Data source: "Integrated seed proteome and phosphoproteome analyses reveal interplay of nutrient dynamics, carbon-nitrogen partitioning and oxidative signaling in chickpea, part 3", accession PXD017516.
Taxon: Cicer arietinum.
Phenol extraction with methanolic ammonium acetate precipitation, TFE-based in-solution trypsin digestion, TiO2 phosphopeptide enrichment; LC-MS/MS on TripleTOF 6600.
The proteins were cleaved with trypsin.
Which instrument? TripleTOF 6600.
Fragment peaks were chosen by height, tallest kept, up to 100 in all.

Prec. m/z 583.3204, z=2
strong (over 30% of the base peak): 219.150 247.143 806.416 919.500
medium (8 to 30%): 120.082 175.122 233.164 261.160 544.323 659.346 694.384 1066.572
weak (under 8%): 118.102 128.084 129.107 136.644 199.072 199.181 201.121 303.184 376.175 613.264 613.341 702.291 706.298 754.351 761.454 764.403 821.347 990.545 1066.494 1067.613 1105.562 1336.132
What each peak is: 175.122: y1 +R | 544.323: y4 +LQQ | 659.346: y5 +D | 806.416: y6 +F | 919.500: y7 +I | 1066.572: y8 +F | 247.143: b2 +VF | 219.150: a2 | 233.164: internal FI-CO | 261.160: internal FI | 120.082: imm. F
Best hit: VFIFDLQQR [0.99]
Formula: C55H84N14O14 | Calculated mass: 1164.6291 Da | Intensity explained: 81% | Backbone bonds with an ion: 6 of 8 | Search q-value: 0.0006 | From protein: Coatomer subunit alpha (LOC101491480, A0A1S2YNG9) | Residues: 478-486 | Species: Cicer arietinum | Precursor neutral mass: 1164.626 Da | Residues the ladder does not order: L6-Q8